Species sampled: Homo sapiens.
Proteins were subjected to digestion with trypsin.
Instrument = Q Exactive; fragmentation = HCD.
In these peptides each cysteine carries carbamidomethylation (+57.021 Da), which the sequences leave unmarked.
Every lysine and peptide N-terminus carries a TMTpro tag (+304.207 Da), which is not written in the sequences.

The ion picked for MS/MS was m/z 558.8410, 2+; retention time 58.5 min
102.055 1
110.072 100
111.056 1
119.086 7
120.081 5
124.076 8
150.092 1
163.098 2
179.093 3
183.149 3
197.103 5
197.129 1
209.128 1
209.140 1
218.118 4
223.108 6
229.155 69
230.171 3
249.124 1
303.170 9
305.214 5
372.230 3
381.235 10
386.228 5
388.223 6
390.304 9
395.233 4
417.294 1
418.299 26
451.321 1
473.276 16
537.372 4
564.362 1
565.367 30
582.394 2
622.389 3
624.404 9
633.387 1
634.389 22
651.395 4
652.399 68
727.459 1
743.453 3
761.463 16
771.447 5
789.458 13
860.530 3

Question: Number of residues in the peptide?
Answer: The peptide is 7 residues long.

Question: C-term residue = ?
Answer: It is leucine or isoleucine (L/I).

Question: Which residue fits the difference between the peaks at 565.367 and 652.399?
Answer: The gap amounts to 87.032; the matching residue is serine (S) at residue mass 87.032.

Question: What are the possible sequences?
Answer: LFSHVPL, probability 0.90

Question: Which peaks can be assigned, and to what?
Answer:
mz,ion
229.16,y2
418.30,b1
565.37,b2
652.40,b3
789.46,b4
395.23,b4^2
634.39,b3-H2O
771.45,b4-H2O
386.23,b4-H2O^2
390.30,a1
537.37,a2
624.40,a3
761.46,a4
197.13,int. VP
110.07,immonium H
120.08,immonium F
305.21,intact tag

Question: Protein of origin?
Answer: Ribose-phosphate pyrophosphokinase 1 (PRPS1, P60891), residues 312 to 318; number of other genes with the same peptide: 2.

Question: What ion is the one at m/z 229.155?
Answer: The peak at m/z 229.155 belongs to y2, i.e. the last 2 residues (PL), charge 1+.